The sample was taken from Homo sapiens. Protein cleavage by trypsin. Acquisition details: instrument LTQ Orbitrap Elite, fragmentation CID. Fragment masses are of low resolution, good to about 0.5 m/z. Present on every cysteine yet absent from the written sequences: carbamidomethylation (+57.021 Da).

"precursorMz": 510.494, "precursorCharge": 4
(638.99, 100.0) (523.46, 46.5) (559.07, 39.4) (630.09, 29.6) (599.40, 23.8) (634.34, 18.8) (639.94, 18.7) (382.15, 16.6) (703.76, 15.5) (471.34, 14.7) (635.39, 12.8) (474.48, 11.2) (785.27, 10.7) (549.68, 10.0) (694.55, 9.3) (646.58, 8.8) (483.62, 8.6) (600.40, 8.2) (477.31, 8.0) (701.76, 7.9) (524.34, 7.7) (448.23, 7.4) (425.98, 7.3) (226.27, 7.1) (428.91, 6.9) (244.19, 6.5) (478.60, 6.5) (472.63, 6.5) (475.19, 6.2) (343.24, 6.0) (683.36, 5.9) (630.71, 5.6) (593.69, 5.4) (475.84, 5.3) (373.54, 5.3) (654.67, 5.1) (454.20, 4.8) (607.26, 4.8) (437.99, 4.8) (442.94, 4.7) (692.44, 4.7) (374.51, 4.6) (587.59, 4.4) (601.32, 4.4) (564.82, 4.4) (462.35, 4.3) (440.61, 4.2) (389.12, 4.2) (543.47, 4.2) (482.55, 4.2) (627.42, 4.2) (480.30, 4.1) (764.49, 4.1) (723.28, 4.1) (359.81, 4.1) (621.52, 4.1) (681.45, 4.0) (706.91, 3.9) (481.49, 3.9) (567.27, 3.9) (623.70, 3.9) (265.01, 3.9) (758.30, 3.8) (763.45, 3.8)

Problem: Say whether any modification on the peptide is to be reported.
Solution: Nope.

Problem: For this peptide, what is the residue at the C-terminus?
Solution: K, lysine.

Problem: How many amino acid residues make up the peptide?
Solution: Residue count: 18.

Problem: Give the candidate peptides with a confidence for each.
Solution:
- DKVQYECATGYYTAGGKK: firm

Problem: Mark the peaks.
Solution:
* 523.46 = y10^2
* 559.07 = y11^2
* 638.99 = y12^2
* 703.76 = y13^2
* 785.27 = y14^2
* 599.40 = y16^3
* 244.19 = b2
* 343.24 = b3
* 471.34 = b4
* 634.34 = b5
* 763.45 = b6
* 382.15 = b6^2
* 694.55 = y13-H2O^2

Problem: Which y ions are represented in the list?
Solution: y10, y11, y12, y13, y14 and y16.